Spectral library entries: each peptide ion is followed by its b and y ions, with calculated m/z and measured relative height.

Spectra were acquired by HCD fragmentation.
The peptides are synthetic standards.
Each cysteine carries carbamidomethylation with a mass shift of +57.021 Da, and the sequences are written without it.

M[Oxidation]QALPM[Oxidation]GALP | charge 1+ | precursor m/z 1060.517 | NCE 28
276.1013 [141] b2, 347.1384 [380] b3, 460.2224 [261] b4, 504.2487 [11] y5, 557.2752 [54] b5
601.3014 [1000] y6, 704.3106 [33] b6, 714.3855 [65] y7, 761.3320 [65] b7, 832.3692 [293] b8
945.4532 [489] b9

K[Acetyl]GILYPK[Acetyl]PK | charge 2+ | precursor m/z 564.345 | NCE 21
147.1128 [10] y1, 228.1343 [330] b2, 244.1656 [240] y2, 341.2183 [1000] b3, 414.2711 [40] y3
450.7813 [20] y7²⁺, 454.3024 [390] b4, 511.3239 [930] y4, 617.3657 [410] b5, 674.3872 [890] y5
714.4185 [20] b6, 787.4713 [970] y6, 884.5240 [180] b7, 900.5553 [290] y7, 957.5768 [210] y8

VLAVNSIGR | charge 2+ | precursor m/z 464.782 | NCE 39
175.1190 [120] y1, 213.1598 [450] b2, 232.1404 [60] y2, 284.1969 [120] b3, 345.2245 [50] y3
432.2565 [130] y4, 546.2994 [430] y5, 645.3679 [330] y6, 716.4050 [1000] y7, 829.4890 [160] y8

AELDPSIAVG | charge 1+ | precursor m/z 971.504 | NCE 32
201.0870 [1000] b2, 314.1711 [290] b3, 429.1980 [700] b4, 543.3137 [570] y6, 613.2828 [600] b6
726.3668 [520] b7, 797.4039 [650] b8, 896.4724 [110] b9

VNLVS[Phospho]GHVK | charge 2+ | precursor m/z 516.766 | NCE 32
147.1128 [390] y1, 214.1186 [1000] b2, 246.1812 [110] y2, 327.2027 [230] b3, 383.2401 [50] y3
440.2616 [110] y4, 467.2313 [180] y8²⁺, 607.2599 [330] y5, 706.3284 [90] y6, 819.4124 [230] y7
933.4554 [120] y8

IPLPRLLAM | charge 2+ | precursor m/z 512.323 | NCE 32
150.0583 [90] y1, 211.1441 [260] b2, 221.0954 [50] y2, 324.2282 [20] b3, 345.7367 [30] b6²⁺
350.7124 [30] y6²⁺, 455.7808 [180] y8²⁺, 577.3820 [10] b5, 603.3647 [10] y5, 690.4661 [60] b6
700.4174 [1000] y6, 803.5502 [20] b7, 813.5015 [260] y7, 874.5873 [30] b8, 910.5543 [380] y8

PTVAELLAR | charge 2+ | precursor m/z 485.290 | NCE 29
175.1190 [120] y1, 199.1077 [400] b2, 246.1561 [50] y2, 298.1761 [110] b3, 359.2401 [70] y3
369.2133 [60] b4, 386.2398 [20] y7²⁺, 472.3242 [190] y4, 498.2558 [30] b5, 601.3668 [310] y5
611.3399 [20] b6, 672.4039 [930] y6, 771.4723 [1000] y7, 872.5200 [800] y8

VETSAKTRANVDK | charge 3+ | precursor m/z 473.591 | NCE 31
147.1128 [150] y1, 229.1183 [280] b2, 262.1397 [90] y2, 330.1660 [20] b3, 361.2082 [30] y3
402.2221 [10] y7²⁺, 466.2696 [70] y8²⁺, 501.7882 [140] y9²⁺, 529.7831 [30] b10²⁺, 545.3042 [280] y10²⁺
595.8280 [1000] y11²⁺, 636.8307 [110] b12²⁺, 660.3493 [570] y12²⁺, 803.4370 [50] y7, 931.5320 [30] y8
1002.5691 [20] y9